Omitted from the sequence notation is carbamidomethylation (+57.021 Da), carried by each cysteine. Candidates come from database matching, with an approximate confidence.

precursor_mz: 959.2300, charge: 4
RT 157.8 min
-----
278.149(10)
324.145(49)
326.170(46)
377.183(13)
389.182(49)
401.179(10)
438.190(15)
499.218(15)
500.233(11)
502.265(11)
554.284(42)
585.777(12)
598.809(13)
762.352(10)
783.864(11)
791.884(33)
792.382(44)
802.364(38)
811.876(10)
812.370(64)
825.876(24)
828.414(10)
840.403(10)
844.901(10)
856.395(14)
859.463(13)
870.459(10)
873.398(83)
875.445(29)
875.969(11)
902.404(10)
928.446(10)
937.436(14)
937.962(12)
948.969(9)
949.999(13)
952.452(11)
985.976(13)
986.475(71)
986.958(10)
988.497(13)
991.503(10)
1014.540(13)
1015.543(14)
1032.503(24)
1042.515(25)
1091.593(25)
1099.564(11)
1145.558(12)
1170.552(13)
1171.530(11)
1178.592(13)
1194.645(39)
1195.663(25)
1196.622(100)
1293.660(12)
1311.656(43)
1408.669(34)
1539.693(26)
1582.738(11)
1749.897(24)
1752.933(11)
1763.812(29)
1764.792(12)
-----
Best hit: WHNLPAHQGAVQDQPYQLPVEIDPLIASNTGMHR as its M+1 isotope
ID confidence: strong
Next best: none
Mods: none; Molecular formula: C170H258N50O50S; Monoisotopic mass: 3831.8904 Da; Explained intensity: 55%; From protein: Lipopolysaccharide-responsive and beige-like anchor protein (LRBA, P50851); Location: 2550-2583; Precursor neutral mass: 3832.891 Da (M+1 peak)
Ions assigned:
mz,ion
500.233,y4
802.364,y7
873.398,y8
986.475,y9
1099.564,y10
1196.622,y11
598.809,y11^2
1311.656,y12
1749.897,y16
875.445,y16^2
324.145,b2
438.190,b3
1582.738,b14
791.884,b14^2
840.403,b15^2
985.976,b17^2
1042.515,b18^2
1178.592,y11-18
1293.660,y12-18
326.170,int. PVE
389.182,int. QPY
502.265,int. PYQL
554.284,int. PVEID
792.382,b14^2 iso1

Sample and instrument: The biological material was derived from Homo sapiens. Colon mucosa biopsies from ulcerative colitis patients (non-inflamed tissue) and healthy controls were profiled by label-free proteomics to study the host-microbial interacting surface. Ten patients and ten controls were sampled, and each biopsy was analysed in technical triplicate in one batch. Sample conditions: material: colon mucosa biopsy (sigmoid); clinical group: healthy control; method: nanoLC C18, Q Exactive Plus, positive DDA, label-free. Digest: trypsin. Spectra were acquired by HCD fragmentation.